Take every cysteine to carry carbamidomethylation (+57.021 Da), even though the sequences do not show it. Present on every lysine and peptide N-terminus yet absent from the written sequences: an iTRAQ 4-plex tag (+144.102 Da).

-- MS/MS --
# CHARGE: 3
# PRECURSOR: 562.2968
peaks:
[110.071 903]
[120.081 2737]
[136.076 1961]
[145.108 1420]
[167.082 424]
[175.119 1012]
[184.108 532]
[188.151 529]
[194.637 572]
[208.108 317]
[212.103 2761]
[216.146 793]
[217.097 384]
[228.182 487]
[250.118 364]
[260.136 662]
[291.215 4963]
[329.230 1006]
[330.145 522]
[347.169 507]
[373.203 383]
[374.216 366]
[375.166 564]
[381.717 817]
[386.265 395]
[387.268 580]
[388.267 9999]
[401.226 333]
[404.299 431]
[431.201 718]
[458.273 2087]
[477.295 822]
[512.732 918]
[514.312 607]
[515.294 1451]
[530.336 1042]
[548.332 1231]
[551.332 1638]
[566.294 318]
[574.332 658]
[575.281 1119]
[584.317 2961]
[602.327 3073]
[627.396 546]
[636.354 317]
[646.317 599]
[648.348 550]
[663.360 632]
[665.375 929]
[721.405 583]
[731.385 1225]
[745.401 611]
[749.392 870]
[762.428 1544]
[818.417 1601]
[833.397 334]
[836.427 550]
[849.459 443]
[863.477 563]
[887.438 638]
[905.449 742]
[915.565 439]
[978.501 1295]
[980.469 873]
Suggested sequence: ALEGSFSSPNYPK, near certain
Modifications: only the fixed ones | Theoretical neutral mass: 1683.8712 Da | Precursor error: -1.5 ppm | Organism: Mus musculus | Precursor neutral mass: 1683.869 Da | Stretches of unproven order: none
Identified fragments:
120.081	imm. F
136.076	imm. Y
145.108	tag ion
184.108	int. PN-CO
188.151	a1
194.637	y2(2+)
212.103	int. PN
216.146	b1
291.215	y1
329.230	b2
373.203	y5-NH3(2+)
375.166	int. PNY
381.717	y5(2+)
388.267	y2
458.273	b3
515.294	b4
551.332	y3
574.332	a5
584.317	b5-H2O
602.327	b5
648.348	y4-NH3
665.375	y4
721.405	a6
731.385	b6-H2O
745.401	y5-NH3
749.392	b6
762.428	y5
818.417	b7-H2O
836.427	b7
849.459	y6
905.449	b8-H2O

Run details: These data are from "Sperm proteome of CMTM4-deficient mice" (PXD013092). organism=Mus musculus. Cleavage enzyme: trypsin. The experiment used Q Exactive as its mass spectrometer.